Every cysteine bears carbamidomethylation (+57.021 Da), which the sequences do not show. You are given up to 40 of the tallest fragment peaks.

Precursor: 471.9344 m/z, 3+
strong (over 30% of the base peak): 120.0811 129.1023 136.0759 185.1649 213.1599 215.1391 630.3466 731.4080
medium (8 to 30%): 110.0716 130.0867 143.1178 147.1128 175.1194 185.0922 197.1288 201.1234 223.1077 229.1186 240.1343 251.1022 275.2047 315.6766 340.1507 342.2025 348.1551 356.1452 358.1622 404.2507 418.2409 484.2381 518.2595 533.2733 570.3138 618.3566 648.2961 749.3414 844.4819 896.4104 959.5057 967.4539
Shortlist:
- IVELDLTPEEKK (0.99)
Molecular formula: C63H108N14O22
Calculated monoisotopic mass: 1412.7763 Da
Error: +3.6 ppm
Share of listed intensity explained: 61%
Species: Toxoplasma gondii
Order not shown by the fragments: I1-V2, L6-T7, P8-E9
Fragment annotation:
y1: 147.1128
y2: 275.2047
y3: 404.2507
y5: 630.3466
y5 2+: 315.6766
y7: 844.4819
y8: 959.5057
b2: 213.1599
b3: 342.2025
b5: 570.3138
y1-H2O: 129.1023
y1-NH3: 130.0867
a2: 185.1649
int(LT-H2O): 197.1288
int(VE-CO): 201.1234
int(LT): 215.1391
int(VE): 229.1186
int(ELD-H2O): 340.1507
int(PEE): 356.1452
int(ELD): 358.1622
int(PEEK): 484.2381

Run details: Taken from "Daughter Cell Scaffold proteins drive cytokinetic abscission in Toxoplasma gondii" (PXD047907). The specimen is from Toxoplasma gondii GT1. Proteolysis was carried out with trypsin. Tandem mass spectra were obtained on Q Exactive.